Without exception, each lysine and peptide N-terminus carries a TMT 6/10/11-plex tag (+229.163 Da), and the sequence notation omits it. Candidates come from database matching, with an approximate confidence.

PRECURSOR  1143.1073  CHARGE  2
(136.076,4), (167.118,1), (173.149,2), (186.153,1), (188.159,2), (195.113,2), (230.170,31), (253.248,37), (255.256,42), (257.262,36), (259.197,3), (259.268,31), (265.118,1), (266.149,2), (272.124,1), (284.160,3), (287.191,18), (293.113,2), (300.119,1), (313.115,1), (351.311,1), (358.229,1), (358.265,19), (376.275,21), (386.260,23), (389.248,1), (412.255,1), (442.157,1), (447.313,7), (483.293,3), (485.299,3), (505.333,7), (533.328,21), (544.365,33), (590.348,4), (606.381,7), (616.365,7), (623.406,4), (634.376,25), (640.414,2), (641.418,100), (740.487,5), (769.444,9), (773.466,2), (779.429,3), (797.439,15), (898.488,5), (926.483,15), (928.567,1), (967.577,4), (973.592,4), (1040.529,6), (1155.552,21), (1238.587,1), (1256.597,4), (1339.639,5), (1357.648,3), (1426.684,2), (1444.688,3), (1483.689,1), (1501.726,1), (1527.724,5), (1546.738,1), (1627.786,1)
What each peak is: 136.076 immonium Y; 167.118 internal PP-CO; 195.113 internal PP; 230.170 whole tag; 259.197 a1; 265.118 internal TY; 266.149 internal PPA; 287.191 b1; 293.113 internal YE; 358.265 a2; 376.275 y1; 386.260 b2; 447.313 y2; 505.333 a3; 533.328 b3; 544.365 y3; 606.381 a4; 616.365 b4-H2O; 623.406 y4-H2O; 634.376 b4; 641.418 y4; 740.487 y5; 769.444 a5; 779.429 b5-H2O; 797.439 b5; 898.488 a6; 926.483 b6; 928.567 y7; 1040.529 b7; 1155.552 b8; 1238.587 b9-H2O; 1256.597 b9; 1339.639 b10-H2O; 1357.648 b10; 1444.688 b11; 1527.724 b12-H2O
Proposed peptides:
- GVFTYENDTTSTVPPAK [99%]
Mods: only the fixed ones
Formula: C97[13C]8H163N21[15N]2O33
Precursor mass error: +0.3 ppm
Matched intensity: 70%
Neutral mass: 2284.200 Da
Stretches of unproven order: none

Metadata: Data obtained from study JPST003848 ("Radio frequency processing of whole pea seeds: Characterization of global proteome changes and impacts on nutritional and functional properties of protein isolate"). Organism of origin: Lathyrus oleraceus subsp. oleraceus. Protease for the digest: trypsin. Instrument of acquisition: Q Exactive.